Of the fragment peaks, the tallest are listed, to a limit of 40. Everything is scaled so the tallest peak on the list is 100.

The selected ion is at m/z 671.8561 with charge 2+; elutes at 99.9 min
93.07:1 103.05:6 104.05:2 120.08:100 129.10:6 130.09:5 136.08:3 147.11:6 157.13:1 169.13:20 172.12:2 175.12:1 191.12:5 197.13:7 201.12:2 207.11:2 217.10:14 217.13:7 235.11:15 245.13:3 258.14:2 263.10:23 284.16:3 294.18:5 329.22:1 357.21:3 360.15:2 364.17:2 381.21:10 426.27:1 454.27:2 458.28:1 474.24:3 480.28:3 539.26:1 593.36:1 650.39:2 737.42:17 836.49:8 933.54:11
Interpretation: FDFPVSGLVSFK
Estimated confidence: 99%
Modified residues: none; Chemical formula: C66H95N13O17; Calculated mass: 1341.6969 Da; Bonds covered: 10 of 11; Organism: Priestia megaterium; Precursor neutral mass: 1341.698 Da; Order not shown by the fragments: F1-D2
Explained peaks:
mz,ion
120.08,Imm-F
129.10,y1-H2O
130.09,y1-NH3
147.11,y1
169.13,int. PV-CO
197.13,int. PV
217.13,int. FP-CO
235.11,a2
245.13,int. FP
258.14,int. SGL
263.10,b2
284.16,int. PVS
294.18,y2
357.21,int. VSGL
381.21,y3
454.27,int. PVSGL
480.28,y4
593.36,y5
650.39,y6
737.42,y7
836.49,y8
933.54,y9

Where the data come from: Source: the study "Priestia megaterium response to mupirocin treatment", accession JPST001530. The specimen is from Priestia megaterium NBRC 15308 = ATCC 14581. The sample: strain: NBRC 15308 (ATCC 14581). Peptides were generated by digestion with trypsin. Acquisition was done on Q Exactive.